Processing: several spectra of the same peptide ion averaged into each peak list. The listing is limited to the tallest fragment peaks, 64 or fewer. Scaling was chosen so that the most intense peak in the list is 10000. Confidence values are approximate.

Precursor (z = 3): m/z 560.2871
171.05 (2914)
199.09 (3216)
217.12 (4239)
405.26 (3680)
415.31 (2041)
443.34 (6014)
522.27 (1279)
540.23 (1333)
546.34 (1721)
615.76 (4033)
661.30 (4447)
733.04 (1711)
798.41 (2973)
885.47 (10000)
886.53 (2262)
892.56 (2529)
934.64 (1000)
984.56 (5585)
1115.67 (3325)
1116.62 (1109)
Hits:
1) ESSFLMVSHSLNSLK 0.90
Modifications: none | Explained intensity: 69%
Annotated peaks:
mz,ion
661.30,y6
798.41,y7
885.47,y8
443.34,y8++
984.56,y9
1115.67,y10
217.12,b2
199.09,b2-H2O
546.34,b5-H2O
886.53,y8 13C
1116.62,y10 13C

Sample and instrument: Material from Escherichia coli was analysed. The fragments were produced by HCD. Fragments were measured at unit resolution, so match them within 0.5 m/z.